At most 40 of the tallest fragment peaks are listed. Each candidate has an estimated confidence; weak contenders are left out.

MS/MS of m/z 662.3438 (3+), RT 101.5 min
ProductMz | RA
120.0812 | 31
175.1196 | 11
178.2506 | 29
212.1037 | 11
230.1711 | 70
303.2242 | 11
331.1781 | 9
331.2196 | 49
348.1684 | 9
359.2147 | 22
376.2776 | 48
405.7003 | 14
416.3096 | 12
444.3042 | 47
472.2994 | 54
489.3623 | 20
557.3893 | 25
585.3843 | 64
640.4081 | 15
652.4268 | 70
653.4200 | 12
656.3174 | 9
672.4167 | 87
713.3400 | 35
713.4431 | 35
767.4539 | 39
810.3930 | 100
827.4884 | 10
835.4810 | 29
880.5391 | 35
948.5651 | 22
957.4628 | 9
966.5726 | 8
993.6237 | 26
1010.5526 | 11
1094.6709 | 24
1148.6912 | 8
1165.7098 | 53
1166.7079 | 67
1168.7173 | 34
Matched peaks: 120.0812 imm. F | 175.1196 y1 | 212.1037 int(PGG) | 230.1711 cleaved tag | 331.2196 a1 | 348.1684 y2-NH3 | 359.2147 b1 | 405.7003 y7(2+) | 444.3042 a2 | 472.2994 b2 | 557.3893 a3 | 585.3843 b3 | 656.3174 y5 | 713.3400 y6 | 713.4431 b4 | 810.3930 y7 | 827.4884 b5 | 957.4628 y8 | 1010.5526 b7-H2O
Possible sequences:
1. (tmt)-ELIQNNSFPGGFSW(kyn)R, 90%
Mods: a TMT 6/10/11-plex tag on the N-terminus and oxidation to kynurenine on W14; Chemical formula: C87[13C]4H134N23[15N]O26; Precursor error: +4.5 ppm; Explained intensity: 48%; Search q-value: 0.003; Observed mass: 1984.010 Da; Residues the ladder does not order: N6-S7, G11-W14

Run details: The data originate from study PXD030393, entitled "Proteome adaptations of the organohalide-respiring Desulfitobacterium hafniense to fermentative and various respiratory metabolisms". Material from Desulfitobacterium hafniense DCB-2 was analysed. Sample details: strain: DCB-2; material: cells; extract: OFF-Gel peptide fraction; fraction: 05. Digestion was done with trypsin. Fragmentation: HCD; instrument: Orbitrap Fusion Lumos.